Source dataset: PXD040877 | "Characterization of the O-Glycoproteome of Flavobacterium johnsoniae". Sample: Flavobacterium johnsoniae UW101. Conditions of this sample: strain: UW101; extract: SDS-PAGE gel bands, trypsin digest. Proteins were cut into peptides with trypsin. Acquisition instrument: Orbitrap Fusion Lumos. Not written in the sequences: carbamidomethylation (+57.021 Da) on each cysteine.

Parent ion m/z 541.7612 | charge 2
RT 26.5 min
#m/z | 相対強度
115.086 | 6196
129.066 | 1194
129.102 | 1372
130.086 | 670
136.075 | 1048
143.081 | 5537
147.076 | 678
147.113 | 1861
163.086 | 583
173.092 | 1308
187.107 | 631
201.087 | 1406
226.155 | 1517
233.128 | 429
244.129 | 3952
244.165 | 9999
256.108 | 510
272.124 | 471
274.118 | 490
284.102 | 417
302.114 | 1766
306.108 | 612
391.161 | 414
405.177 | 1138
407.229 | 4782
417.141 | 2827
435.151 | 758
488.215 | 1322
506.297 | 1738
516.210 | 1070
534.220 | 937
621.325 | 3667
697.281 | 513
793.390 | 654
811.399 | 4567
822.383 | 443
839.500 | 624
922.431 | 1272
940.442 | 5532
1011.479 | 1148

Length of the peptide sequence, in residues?
It contains 9 residues.

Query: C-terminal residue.
Residue: lysine (K).

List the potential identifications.
1) AAEW[Trp->Kynurenin]DVYPK 0.90

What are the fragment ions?
- y2, 244.165
- a2, 115.086
- b2, 143.081
- y7, 940.442
- y3, 407.229
- y6, 811.399
- a3, 244.129
- y5, 621.325
- int(EW[Trp->Kynurenin]D-H2O), 417.141
- y1, 147.113
- y4, 506.297
- y2-H2O, 226.155
- int(AE), 201.087
- y1-H2O, 129.102
- int(AE-CO), 173.092
- y7-H2O, 922.431
- y8, 1011.479
- int(W[Trp->Kynurenin]DV), 405.177
- immonium Y, 136.075
- int(EW[Trp->Kynurenin]DV), 534.220
- int(EW[Trp->Kynurenin]D), 435.151
- y1-NH3, 130.086
- y6-H2O, 793.390
- int(W[Trp->Kynurenin]D), 306.108
- b3, 272.124
- int(AEW[Trp->Kynurenin]), 391.161

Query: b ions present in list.
b2 and b3.

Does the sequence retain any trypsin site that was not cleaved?
No, none.